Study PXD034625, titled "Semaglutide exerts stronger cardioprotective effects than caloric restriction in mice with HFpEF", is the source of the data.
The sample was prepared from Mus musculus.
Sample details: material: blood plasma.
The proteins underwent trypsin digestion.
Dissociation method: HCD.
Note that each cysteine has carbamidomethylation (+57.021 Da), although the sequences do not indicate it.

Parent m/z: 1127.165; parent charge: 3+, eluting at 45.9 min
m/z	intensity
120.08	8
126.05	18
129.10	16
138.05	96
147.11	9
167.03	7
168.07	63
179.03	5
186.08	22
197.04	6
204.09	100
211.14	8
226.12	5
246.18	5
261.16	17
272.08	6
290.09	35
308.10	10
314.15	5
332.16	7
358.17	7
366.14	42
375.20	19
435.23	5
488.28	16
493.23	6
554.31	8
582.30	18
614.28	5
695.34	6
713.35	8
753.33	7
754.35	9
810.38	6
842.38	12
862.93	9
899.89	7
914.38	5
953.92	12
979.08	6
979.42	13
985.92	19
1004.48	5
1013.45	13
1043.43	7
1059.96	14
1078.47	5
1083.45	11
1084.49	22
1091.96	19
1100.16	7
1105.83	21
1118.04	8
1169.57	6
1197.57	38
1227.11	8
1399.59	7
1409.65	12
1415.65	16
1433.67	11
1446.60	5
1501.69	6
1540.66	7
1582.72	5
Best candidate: FPSLHGDCVALPN[Deamidated]GDDGECRGNLFM[Oxidation]DINNK
P(correct): 99%
Mods: deamidation on N13 and oxidation on M25
Chemical formula: C141H215N41O50S3
Calculated monoisotopic mass: 3378.4704 Da
Bond coverage: 15 of 29
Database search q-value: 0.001
From protein: Kininogen-1 (Kng1, O08677)
Order not shown by the fragments: F1-S3, L4-H5, G6-D7, G14-D15, G17-D26
Fragment matches:
120.08	8	imm. F
126.05	18	none
129.10	16	y1-H2O
138.05	96	none
147.11	9	y1
167.03	7	none
168.07	63	none
179.03	5	none
186.08	22	none
197.04	6	none
204.09	100	none
211.14	8	none
226.12	5	none
246.18	5	none
261.16	17	y2
272.08	6	none
290.09	35	none
308.10	10	none
314.15	5	b3-H2O
332.16	7	b3
358.17	7	y3-NH3
366.14	42	none
375.20	19	y3
435.23	5	PSLH internal
488.28	16	y4
493.23	6	none
554.31	8	a5
582.30	18	b5
614.28	5	none
695.34	6	none
713.35	8	none
753.33	7	none
754.35	9	b7
810.38	6	y14-CH4SO^2
842.38	12	y14^2
862.93	9	none
899.89	7	y15^2
914.38	5	b8
953.92	12	y17-CH4SO^2
979.08	6	none
979.42	13	none
985.92	19	y17^2
1004.48	5	none
1013.45	13	b9
1043.43	7	y18^2
1059.96	14	y19-CH4SO^2
1078.47	5	none
1083.45	11	y19-NH3^2
1084.49	22	b10
1091.96	19	y19^2
1100.16	7	none
1105.83	21	prec-CH4SO^3
1118.04	8	none
1169.57	6	a11
1197.57	38	b11
1227.11	8	none
1399.59	7	y25^2
1409.65	12	b13
1415.65	16	none
1433.67	11	none
1446.60	5	b26^2
1501.69	6	none
1540.66	7	none
1582.72	5	none